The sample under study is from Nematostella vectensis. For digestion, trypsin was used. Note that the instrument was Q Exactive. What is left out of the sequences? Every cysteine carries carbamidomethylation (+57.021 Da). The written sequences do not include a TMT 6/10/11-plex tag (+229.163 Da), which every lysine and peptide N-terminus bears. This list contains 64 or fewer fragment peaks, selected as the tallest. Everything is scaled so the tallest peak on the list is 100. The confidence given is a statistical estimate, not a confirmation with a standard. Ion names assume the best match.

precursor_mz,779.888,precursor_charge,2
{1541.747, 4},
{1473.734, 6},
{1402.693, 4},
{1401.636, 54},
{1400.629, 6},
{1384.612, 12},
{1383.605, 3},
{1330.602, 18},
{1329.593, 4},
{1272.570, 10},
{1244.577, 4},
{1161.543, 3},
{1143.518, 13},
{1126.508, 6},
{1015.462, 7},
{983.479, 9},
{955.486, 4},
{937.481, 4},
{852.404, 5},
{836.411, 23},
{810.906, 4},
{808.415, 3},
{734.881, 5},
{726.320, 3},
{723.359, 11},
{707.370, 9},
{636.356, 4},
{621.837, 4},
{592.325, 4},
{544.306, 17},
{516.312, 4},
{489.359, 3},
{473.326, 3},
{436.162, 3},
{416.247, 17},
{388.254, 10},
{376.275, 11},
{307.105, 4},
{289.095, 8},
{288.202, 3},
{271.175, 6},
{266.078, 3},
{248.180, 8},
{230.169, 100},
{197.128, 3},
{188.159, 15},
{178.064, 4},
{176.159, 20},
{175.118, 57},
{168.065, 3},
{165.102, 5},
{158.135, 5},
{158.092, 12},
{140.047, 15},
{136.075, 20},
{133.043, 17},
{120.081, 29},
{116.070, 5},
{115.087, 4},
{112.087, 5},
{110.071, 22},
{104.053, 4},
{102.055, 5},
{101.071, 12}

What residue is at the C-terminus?
R, arginine.

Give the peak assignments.
175.118: y1 +R | 288.202: y2 +I | 723.359: y5 +FCQ | 852.404: y6 +E | 1015.462: y7 +Y | 416.247: b1 +W | 544.306: b2 +Q | 707.370: b3 +Y | 836.411: b4 +E | 983.479: b5 +F | 1143.518: b6 +C | 158.092: y1-NH3 | 271.175: y2-NH3 | 388.254: a1 | 516.312: a2 | 808.415: a4 | 955.486: a5 | 436.162: internal-FCQ | 101.071: immonium Q | 102.055: immonium E | 112.087: immonium R-NH3 | 120.081: immonium F | 133.043: immonium C(cam) | 136.075: immonium Y | 230.169: cleaved tag

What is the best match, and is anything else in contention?
WQYEFCQIR, confident, 99%

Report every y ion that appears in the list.
y1, y2, y5, y6 and y7.